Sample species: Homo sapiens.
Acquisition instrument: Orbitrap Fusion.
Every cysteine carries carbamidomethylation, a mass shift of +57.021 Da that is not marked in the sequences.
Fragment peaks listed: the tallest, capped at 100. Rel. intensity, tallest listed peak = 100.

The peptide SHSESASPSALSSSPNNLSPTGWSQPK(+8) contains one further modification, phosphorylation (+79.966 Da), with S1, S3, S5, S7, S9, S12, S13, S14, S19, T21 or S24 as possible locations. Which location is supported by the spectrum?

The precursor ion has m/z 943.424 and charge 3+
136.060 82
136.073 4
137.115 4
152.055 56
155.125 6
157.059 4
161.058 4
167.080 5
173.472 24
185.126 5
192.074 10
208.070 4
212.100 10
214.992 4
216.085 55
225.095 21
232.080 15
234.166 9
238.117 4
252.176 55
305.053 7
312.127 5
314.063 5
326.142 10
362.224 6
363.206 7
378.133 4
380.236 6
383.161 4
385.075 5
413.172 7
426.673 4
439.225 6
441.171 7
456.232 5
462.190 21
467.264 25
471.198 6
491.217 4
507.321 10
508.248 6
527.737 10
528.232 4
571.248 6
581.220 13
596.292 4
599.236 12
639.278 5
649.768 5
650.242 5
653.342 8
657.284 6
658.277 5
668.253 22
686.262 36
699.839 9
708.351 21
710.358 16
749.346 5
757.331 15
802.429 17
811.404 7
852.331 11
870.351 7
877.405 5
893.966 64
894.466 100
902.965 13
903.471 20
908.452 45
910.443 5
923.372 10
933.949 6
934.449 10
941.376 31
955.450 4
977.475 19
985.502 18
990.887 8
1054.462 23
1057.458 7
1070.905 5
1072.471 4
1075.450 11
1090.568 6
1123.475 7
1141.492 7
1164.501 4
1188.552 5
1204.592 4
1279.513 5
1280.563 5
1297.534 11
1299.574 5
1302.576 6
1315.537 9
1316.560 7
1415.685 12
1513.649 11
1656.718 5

The site turns out to be S19: SHSESASPSALSSSPNNLS(ph)PTGWSQPK(+8). S19 fits y7 at 811.404 and y8 at 908.452; the alternative, T21, fails to. A fit to y13^2 at 757.331, y9 at 1075.450 and y13 at 1513.649 is obtained with S19 and not with S14. Evidence: y4 at 467.264, y6 at 710.358 and y8 at 908.452. Fits S19. Does not fit S24.

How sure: very high
Fragment matches: [(155.125, "y1"), (252.176, "y2"), (380.236, "y3"), (467.264, "y4"), (653.342, "y5"), (710.358, "y6"), (811.404, "y7"), (908.452, "y8"), (1075.450, "y9"), (1188.552, "y10"), (1302.576, "y11"), (1513.649, "y13"), (757.331, "y13^2"), (225.095, "b2"), (312.127, "b3"), (441.171, "b4"), (599.236, "b6"), (686.262, "b7"), (870.351, "b9"), (941.376, "b10"), (471.198, "b10^2"), (1054.462, "b11"), (527.737, "b11^2"), (1141.492, "b12"), (571.248, "b12^2"), (1315.537, "b14"), (658.277, "b14^2"), (877.405, "b18^2"), (137.115, "y1-H2O"), (234.166, "y2-H2O"), (362.224, "y3-H2O"), (363.206, "y3-NH3"), (977.475, "y9-H3PO4"), (1057.458, "y9-H2O"), (1090.568, "y10-H3PO4"), (1204.592, "y11-H3PO4"), (1415.685, "y13-H3PO4"), (708.351, "y13-H3PO4^2"), (581.220, "b6-H2O"), (668.253, "b7-H2O"), (383.161, "b8-H2O^2"), (852.331, "b9-H2O"), (426.673, "b9-H2O^2"), (923.372, "b10-H2O"), (462.190, "b10-H2O^2"), (1123.475, "b12-H2O"), (1297.534, "b14-H2O"), (413.172, "a4"), (185.126, "internal-AL"), (212.100, "internal-PN"), (326.142, "internal-PNN"), (378.133, "internal-LS(ph)P"), (439.225, "internal-PNNL"), (456.232, "internal-PSALS"), (657.284, "internal-PTGWSQ"), (528.232, "b11^2+i"), (1316.560, "b14+i")]